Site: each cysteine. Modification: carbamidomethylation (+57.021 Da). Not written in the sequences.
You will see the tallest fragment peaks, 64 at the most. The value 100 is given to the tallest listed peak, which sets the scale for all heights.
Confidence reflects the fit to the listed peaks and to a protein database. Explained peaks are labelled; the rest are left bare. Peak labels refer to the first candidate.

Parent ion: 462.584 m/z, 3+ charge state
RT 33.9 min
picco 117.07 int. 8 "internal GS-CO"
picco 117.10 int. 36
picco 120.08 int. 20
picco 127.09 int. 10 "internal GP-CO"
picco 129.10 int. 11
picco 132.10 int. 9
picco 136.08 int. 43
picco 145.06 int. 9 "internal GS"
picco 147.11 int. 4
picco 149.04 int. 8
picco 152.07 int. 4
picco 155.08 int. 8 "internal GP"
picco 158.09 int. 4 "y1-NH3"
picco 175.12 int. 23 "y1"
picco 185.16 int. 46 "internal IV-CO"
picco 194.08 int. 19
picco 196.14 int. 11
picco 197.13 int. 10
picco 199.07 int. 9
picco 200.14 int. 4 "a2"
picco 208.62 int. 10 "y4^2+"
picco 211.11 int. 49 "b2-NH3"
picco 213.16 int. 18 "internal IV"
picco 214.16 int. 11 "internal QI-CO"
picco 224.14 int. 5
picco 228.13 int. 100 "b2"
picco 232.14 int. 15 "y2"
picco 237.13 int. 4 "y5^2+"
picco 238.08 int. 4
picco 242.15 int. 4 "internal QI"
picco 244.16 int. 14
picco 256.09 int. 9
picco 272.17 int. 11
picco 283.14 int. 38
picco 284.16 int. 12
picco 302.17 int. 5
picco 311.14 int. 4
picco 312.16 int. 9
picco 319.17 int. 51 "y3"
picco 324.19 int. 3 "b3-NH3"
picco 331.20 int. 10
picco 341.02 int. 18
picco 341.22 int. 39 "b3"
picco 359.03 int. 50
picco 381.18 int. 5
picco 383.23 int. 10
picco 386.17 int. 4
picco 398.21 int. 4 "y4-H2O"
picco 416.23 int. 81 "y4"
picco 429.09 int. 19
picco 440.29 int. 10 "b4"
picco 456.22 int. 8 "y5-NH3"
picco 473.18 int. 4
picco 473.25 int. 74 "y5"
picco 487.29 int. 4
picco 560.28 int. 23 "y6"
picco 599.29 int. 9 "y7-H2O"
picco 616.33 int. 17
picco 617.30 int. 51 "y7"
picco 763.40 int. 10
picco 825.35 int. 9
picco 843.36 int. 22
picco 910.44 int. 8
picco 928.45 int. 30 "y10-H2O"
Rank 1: VQIVLSEGSGPSGR (99%)
PTMs: none; Formula: C58H100N18O21; Share of listed intensity explained: 59%; Backbone bonds with an ion: 10 of 13; Neutral mass: 1384.730 Da; Order taken from the database: V1-Q2, L5-E7

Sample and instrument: Organism of origin: Homo sapiens. Digestion was done with trypsin. Fragmentation type: HCD.